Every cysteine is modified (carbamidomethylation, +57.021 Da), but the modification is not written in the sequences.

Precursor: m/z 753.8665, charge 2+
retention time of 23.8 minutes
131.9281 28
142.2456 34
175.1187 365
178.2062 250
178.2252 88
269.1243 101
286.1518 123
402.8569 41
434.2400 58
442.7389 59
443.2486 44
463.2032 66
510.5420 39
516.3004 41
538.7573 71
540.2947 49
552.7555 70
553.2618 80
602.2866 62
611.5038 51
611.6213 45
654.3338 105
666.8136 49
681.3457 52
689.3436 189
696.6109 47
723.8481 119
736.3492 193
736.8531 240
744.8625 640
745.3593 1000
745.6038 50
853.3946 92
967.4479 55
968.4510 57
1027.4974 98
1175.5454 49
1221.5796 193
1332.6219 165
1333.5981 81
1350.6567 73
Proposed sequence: ERGHMLENHVER
Match confidence: almost certain
Mods: none
Molecular formula: C61H99N23O20S
Calculated mass: 1505.7157 Da
Error: +1.8 ppm
Explained intensity: 67%
Backbone bonds with an ion: 8 of 11
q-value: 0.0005
Measured neutral mass: 1505.718 Da
Residues the ladder does not order: G3-H4, M5-E7
Annotated peaks:
parent-NH3(2+): 745.3593
parent-H2O(2+): 744.8625
y1: 175.1187
y10: 1221.5796
y11(2+): 689.3436
b11: 1332.6219
b2: 286.1518
y5: 654.3338
b2-NH3: 269.1243
y8: 1027.4974
b7: 853.3946
b9(2+) 13C: 553.2618
b9(2+): 552.7555
b4-NH3: 463.2032
b10(2+): 602.2866
b8 13C: 968.4510
b8: 967.4479
y4: 540.2947
b11(2+): 666.8136

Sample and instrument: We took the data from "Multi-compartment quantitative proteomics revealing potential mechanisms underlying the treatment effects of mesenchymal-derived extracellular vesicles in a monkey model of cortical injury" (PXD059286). Taxon: Macaca mulatta. Conditions of this sample: material: depleted plasma; health: cortical injury of primary motor cortex; time: 14 days after injury (before second infusion). The proteins had been digested by trypsin. Fragment spectra were generated by HCD and measured on Orbitrap Fusion Lumos.